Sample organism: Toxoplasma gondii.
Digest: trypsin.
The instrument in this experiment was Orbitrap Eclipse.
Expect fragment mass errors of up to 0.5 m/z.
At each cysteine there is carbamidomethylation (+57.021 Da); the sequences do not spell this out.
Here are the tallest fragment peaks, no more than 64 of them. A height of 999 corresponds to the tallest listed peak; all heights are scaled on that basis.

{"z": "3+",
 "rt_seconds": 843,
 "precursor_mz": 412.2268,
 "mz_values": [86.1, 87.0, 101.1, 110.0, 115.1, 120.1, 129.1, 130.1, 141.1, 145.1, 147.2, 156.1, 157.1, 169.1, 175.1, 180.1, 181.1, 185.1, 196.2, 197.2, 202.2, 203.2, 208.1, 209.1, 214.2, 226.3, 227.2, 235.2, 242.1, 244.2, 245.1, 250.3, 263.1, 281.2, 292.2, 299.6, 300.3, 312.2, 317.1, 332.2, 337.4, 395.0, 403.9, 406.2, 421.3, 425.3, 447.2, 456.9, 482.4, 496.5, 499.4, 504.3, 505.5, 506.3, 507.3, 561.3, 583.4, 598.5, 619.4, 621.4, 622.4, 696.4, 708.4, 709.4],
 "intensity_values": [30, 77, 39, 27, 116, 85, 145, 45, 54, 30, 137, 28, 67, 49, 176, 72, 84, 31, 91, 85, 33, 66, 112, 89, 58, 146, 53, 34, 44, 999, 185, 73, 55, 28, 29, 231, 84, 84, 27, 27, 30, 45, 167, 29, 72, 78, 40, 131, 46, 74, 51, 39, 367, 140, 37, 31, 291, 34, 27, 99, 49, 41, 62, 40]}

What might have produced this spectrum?
QPPAAGDVPARR
Chance of being right: 99%
Alternatives: none

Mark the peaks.
175.1 [y1 +R]; 499.4 [y4 +PAR]; 598.5 [y5 +V]; 421.3 [y8++ +AGD]; 456.9 [y9++ +A]; 505.5 [y10++ +P]; 226.3 [b2 +QP]; 208.1 [b2-H2O]; 447.2 [b5-H2O]; 101.1 [a1]

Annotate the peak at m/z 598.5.
The signal at m/z 598.5 corresponds to y5, namely the last 5 residues (VPARR), charge 1+.